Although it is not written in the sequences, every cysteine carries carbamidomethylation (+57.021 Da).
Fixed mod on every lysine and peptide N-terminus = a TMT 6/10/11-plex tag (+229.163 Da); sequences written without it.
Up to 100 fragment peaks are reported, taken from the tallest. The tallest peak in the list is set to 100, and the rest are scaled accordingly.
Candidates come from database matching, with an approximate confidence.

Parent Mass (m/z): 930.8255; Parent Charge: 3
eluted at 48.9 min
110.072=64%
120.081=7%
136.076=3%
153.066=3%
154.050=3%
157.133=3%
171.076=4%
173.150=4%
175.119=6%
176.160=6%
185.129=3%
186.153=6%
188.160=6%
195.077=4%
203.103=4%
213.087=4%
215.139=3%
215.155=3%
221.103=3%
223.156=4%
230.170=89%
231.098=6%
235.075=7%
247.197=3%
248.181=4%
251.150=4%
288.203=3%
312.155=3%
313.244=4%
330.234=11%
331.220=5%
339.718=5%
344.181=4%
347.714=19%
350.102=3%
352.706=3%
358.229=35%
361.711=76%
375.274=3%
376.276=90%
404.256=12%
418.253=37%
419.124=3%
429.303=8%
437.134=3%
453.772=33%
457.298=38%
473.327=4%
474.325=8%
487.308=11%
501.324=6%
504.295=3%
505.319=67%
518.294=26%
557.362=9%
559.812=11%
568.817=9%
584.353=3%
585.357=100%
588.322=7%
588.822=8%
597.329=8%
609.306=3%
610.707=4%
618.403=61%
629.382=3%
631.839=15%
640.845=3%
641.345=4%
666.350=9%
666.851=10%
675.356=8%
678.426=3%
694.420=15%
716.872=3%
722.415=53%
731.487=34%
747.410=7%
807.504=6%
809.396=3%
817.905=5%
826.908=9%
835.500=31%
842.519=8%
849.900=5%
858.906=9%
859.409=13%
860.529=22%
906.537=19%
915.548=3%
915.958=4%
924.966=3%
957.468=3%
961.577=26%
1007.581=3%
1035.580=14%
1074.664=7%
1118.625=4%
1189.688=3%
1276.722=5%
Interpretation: QVQHLAETGSSM[Oxidation]SDLTELLEK, confident, 99%
Modifications: oxidation on M12; Elemental formula: C113[13C]8H202N28[15N]2O42S; Calculated mass: 2789.4523 Da; Error: +0.9 ppm; Bond coverage: 19 of 20; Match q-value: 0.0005; Protein's organism: Mus musculus; Neutral mass: 2789.455 Da; Residues the ladder does not order: S11-M12
Fragment ions:
mz,ion
110.072,imm. H
157.133,int LA-CO
185.129,int LA
203.103,int ET-CO
213.087,int ET-H2O
215.139,int LT
223.156,int HL-CO
230.170,cleaved tag
231.098,int ET
235.075,int SM[Oxidation]
251.150,int HL
330.234,a1
344.181,int LTE
350.102,int M[Oxidation]SD
352.706,b4-H2O^2
358.229,b1
361.711,b4^2
376.276,y1
418.253,b5^2
429.303,a2
437.134,int SM[Oxidation]SD
453.772,b6^2
457.298,b2
487.308,y2-H2O
505.319,y2
518.294,b7^2
557.362,a3
559.812,b8-H2O^2
568.817,b8^2
585.357,b3
588.322,b9-H2O^2
588.822,b9-H2O^2 M+1
597.329,b9^2
618.403,y3
631.839,b10-H2O^2
640.845,b10^2
641.345,b10^2 M+1
675.356,b11-H2O^2
694.420,a4
722.415,b4
731.487,y4
807.504,a5
835.500,b5
842.519,y5-H2O
849.900,b14-H2O^2
858.906,b14^2
859.409,b14^2 M+1
860.529,y5
906.537,b6
957.468,b16-NH3^2
961.577,y6
1007.581,a7
1035.580,b7
1074.664,y7
1118.625,b8-H2O
1189.688,y8
1276.722,y9

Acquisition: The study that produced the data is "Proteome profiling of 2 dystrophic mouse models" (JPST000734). The sample derives from Mus musculus. Conditions of this sample: strain: C57BL/6 background; material: tibialis anterior muscle; health: mixed: healthy and Duchenne muscular dystrophy models; multiplexed genotypes: wild type, mdx, mdx52 (3 mice each); fraction: IEF fraction 47. Proteolytic enzyme: trypsin. Instrument and fragmentation method: Q Exactive, HCD.